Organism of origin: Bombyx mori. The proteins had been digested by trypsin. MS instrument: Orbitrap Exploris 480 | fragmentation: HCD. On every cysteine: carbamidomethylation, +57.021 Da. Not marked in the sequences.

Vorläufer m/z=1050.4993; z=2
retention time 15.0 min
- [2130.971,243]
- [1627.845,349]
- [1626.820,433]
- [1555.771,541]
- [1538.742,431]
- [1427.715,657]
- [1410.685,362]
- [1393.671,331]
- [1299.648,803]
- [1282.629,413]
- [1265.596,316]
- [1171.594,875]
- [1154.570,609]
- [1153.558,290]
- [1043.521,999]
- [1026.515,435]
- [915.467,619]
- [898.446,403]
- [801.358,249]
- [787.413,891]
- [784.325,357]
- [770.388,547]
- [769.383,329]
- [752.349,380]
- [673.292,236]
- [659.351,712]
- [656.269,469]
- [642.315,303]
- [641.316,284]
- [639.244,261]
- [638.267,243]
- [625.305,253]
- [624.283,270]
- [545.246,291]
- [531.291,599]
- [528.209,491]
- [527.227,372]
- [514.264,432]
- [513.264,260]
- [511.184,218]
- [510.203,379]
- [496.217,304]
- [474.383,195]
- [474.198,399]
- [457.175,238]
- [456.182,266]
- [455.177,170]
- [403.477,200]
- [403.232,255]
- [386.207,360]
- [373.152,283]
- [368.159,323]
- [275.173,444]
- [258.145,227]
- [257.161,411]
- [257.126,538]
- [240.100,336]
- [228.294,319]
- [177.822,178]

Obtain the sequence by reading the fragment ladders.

Converting the precursor at m/z 1050.4993 (2+) to neutral mass gives 2098.984 Da.

The y-ion series, read from the C-terminus, with a start of 19.018 (water plus a proton):
y2 275.173: +256.155 = possibly K + Q
y3 403.232: +128.059 = Q
y4 531.291: +128.059 = Q
y5 659.351: +128.060 = Q
y6 787.413: +128.062 = Q
y7 915.467: +128.054 = Q
y8 1043.521: +128.054 = Q
y9 1171.594: +128.073 = Q
y10 1299.648: +128.054 = Q
y11 1427.715: +128.067 = Q
y12 1555.771: +128.056 = Q
y13 1626.820: +71.049 = A
Last y -> MH+ (whole peptide): 473.17 = residues left unassigned

Here is the b series, read from the N-terminus and starting from a proton (1.007):
b? 373.152: +372.145 = perhaps W + W
b? 474.198: +101.046 = T
b? 673.292: +199.094 = possibly A + Q
b? 801.358: +128.066 = Q

Partial sequence: (372.145 Da)TAQQQQQQQQQQ(256.155 Da).

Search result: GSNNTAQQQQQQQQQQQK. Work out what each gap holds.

372.145 Da is GSNN, whose residues add up to 372.139.
256.155 Da is QK, whose residues add up to 256.154.
Calculated mass 2098.974 Da; observed 2098.984 Da.

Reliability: 0.99
Identified fragments: 1043.521: y8+, 787.413: y6+, 1171.594: y9+, 1299.648: y10+, 659.351: y5+, 1427.715: y11+, 915.467: y7+, 1154.570: y9-NH3+, 531.291: y4+, 770.388: y6-NH3+, 1555.771: y12+, 257.126: internal QQ, 528.209: b6-NH3+, 656.269: b7-NH3+, 275.173: y2+, 1026.515: y8-NH3+, 1626.820: y13+, 514.264: y4-NH3+, 1538.742: y12-NH3+, 1282.629: y10-NH3+, 257.161: y2-H2O+, 898.446: y7-NH3+, 474.198: b5+, 527.227: b6-H2O+, 1410.685: y11-NH3+, 386.207: y3-NH3+, 784.325: b8-NH3+, 642.315: y5-NH3+, 373.152: b4+, 456.182: b5-H2O+, 403.232: y3+, 801.358: b8+, 457.175: b5-NH3+, 673.292: b7+, 258.145: y2-NH3+